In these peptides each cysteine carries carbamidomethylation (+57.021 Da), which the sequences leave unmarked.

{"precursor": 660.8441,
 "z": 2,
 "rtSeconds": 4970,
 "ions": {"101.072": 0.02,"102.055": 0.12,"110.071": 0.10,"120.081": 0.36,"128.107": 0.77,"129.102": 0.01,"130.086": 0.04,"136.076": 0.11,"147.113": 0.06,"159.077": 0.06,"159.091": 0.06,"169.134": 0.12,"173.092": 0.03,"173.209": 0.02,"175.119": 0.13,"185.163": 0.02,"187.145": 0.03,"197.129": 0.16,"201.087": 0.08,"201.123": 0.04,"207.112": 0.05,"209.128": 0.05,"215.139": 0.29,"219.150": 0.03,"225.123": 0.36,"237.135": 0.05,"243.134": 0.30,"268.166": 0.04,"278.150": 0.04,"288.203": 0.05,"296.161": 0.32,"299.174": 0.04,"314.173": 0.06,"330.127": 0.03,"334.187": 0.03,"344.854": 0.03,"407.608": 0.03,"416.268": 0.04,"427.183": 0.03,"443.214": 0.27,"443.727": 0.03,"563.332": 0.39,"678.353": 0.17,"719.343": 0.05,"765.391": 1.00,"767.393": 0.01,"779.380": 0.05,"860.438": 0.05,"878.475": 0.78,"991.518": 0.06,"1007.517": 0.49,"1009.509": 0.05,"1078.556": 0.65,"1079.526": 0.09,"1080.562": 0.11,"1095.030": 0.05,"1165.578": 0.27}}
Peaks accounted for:
m/z 175.119: y1 +R
m/z 288.203: y2 +L
m/z 563.332: y4 +FQ
m/z 678.353: y5 +D
m/z 765.391: y6 +S
m/z 878.475: y7 +L
m/z 1007.517: y8 +E
m/z 1078.556: y9 +A
m/z 1165.578: y10 +S
m/z 243.134: b2 +[Acetyl]-IS
m/z 314.173: b3 +A
m/z 443.214: b4 +E
m/z 225.123: b2-18
m/z 296.161: b3-18
m/z 128.107: a1
m/z 215.139: a2
m/z 159.077: SA internal
m/z 173.092: AE-28 internal
m/z 201.087: AE internal
m/z 201.123: LS internal
m/z 101.072: immonium Q
m/z 102.055: immonium E
m/z 120.081: immonium F
Leading candidate: [Acetyl]-ISAELSDFQLR [85%]
Modified residues: acetylation on the N-terminus; Formula: C58H93N15O20; Monoisotopic mass: 1319.6721 Da; Precursor mass error: +1.1 ppm; Bonds covered: 9 of 10; Species: Drosophila melanogaster

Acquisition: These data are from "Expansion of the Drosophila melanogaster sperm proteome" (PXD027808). The sample originates from Drosophila melanogaster. The sample was digested using trypsin. Acquired on Q Exactive.